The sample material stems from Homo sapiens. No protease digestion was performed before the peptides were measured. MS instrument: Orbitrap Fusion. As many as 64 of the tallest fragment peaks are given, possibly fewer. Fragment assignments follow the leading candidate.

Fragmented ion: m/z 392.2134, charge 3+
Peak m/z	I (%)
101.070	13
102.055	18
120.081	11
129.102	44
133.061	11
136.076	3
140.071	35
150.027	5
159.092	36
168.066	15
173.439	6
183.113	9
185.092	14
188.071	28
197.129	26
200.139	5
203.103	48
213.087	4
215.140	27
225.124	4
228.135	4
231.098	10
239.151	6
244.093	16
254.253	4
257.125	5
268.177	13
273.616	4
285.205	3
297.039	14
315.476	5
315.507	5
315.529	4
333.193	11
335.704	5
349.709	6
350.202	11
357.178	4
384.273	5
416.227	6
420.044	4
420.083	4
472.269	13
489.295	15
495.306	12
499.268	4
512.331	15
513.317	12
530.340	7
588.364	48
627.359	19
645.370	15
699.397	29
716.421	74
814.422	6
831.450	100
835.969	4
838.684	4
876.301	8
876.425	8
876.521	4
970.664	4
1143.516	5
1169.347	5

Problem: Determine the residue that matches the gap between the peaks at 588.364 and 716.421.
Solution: Measured gap 128.057 versus residue mass 128.059: a match to glutamine (Q).

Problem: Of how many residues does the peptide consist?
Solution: The peptide has 9 residues.

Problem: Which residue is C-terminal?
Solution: W (tryptophan).

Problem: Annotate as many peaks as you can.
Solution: {"imm. Q": 101.070, "imm. E": 102.055, "imm. W": 159.092, "internal QV-CO": 200.139, "a2": 203.103, "b2-H2O": 213.087, "internal QV": 228.135, "b2": 231.098, "internal DQ": 244.093, "internal RK": 285.205, "y2": 333.193, "y5-NH3^2": 350.202, "internal LDQ": 357.178, "internal VRK": 384.273, "y6^2": 416.227, "y3-NH3": 472.269, "y3": 489.295, "internal DQVR": 499.268, "internal QVRK": 512.331, "y4": 588.364, "y5-NH3": 699.397, "y5": 716.421, "y6-NH3": 814.422, "y6": 831.450}

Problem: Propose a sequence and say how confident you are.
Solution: TELDQVRKW, secure, 99%